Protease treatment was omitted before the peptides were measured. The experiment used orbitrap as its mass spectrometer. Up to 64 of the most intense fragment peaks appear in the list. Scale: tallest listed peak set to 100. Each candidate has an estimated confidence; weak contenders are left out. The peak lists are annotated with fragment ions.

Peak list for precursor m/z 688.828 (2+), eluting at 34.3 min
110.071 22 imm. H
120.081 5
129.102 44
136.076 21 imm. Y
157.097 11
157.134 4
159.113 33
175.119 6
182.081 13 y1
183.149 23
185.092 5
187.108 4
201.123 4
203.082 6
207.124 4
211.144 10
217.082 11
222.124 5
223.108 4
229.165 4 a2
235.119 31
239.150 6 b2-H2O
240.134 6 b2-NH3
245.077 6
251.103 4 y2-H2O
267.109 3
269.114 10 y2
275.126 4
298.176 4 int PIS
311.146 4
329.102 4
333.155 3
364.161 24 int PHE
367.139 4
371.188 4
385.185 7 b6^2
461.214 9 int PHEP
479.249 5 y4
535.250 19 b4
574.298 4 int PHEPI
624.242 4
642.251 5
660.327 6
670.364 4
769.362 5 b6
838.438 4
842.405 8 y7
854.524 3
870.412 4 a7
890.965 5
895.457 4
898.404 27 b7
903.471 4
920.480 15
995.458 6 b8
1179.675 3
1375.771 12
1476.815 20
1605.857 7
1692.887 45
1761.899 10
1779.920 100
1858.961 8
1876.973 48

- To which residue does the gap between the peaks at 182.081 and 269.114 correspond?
  The residue matching the gap of 87.033 is serine (S), residue mass 87.032.

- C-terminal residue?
  Y = tyrosine.

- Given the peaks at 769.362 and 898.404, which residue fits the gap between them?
  The difference is 129.042, which corresponds to glutamate (E), residue mass 129.043.

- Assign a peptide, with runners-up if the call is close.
  KQYDPHEPISY, 0.99

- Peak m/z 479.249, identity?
  Identity of m/z 479.249: y4 - the last 4 residues (PISY), charge 1+.

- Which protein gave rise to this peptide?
  Diacylglycerol kinase gamma (DGKG, P49619), residues 42 to 52.

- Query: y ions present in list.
  y1, y2, y4 and y7.

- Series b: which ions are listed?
  b4, b6, b7 and b8.